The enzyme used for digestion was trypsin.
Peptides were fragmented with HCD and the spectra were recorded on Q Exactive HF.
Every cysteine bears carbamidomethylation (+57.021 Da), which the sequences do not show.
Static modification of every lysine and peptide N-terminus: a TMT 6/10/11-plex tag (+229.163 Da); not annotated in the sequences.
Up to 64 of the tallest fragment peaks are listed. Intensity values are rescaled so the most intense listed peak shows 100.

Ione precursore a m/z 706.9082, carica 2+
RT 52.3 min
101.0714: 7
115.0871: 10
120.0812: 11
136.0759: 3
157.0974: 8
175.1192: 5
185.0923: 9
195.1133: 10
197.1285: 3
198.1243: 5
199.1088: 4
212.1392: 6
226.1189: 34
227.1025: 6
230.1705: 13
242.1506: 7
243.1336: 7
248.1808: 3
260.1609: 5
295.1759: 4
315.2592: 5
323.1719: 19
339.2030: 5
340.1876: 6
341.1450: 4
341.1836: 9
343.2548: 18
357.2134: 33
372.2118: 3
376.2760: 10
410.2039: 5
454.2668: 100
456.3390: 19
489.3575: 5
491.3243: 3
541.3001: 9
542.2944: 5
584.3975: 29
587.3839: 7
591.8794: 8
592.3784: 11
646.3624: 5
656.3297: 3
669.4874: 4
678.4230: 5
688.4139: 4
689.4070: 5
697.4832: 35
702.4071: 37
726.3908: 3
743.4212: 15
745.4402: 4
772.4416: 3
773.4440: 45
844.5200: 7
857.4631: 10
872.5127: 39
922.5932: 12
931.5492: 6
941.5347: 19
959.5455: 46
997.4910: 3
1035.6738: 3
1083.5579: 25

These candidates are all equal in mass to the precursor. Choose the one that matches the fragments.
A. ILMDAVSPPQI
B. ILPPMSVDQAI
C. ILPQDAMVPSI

Selected: A, ILMDAVSPPQI. Count of matched b and y ions: 11 for A, 2 for B and 2 for C.

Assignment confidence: secure
Peaks accounted for: 260.1609 y2, 357.2134 y3, 454.2668 y4, 541.3001 y5, 343.2548 b1, 456.3390 b2, 587.3839 b3, 702.4071 b4, 773.4440 b5, 872.5127 b6, 959.5455 b7, 242.1506 y2-H2O, 243.1336 y2-NH3, 339.2030 y3-H2O, 340.1876 y3-NH3, 941.5347 b7-H2O, 315.2592 a1, 844.5200 a6, 931.5492 a7, 157.0974 internal-SP-CO, 185.0923 internal-SP, 195.1133 internal-PP, 198.1243 internal-PQ-CO, 226.1189 internal-PQ, 323.1719 internal-PPQ, 410.2039 internal-SPPQ, 101.0714 immonium Q, 230.1705 tag ion